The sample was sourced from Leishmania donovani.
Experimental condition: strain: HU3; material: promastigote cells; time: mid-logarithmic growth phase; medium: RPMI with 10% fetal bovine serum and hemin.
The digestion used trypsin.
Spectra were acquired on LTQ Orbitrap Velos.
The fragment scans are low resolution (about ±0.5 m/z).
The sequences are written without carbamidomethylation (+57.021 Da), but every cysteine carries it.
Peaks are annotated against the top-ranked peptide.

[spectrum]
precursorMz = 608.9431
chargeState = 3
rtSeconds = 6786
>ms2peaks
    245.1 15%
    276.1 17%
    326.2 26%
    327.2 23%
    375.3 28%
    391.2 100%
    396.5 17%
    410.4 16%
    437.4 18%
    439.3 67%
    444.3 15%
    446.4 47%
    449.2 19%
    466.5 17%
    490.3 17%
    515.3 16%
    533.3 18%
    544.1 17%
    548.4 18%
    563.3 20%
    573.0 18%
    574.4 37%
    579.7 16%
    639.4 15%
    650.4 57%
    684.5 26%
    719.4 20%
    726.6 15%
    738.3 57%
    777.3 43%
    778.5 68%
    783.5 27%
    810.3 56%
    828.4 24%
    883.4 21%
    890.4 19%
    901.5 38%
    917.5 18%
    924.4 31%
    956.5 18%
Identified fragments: 391.2 y3, 490.3 y4, 650.4 y5, 810.3 y6, 924.4 y7, 544.1 y8++, 639.4 b6, 738.3 b7, 901.5 b8, 276.1 y2-H2O, 579.7 b10-NH3++ or b10-H2O++
Best hit: GLDTHDVYNCCVPFK (prob. 99%)
Precursor error: +5.7 ppm
Share of listed intensity explained: 36%
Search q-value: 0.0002
Precursor neutral mass: 1823.807 Da
Residues the ladder does not order: G1-D6, P13-K15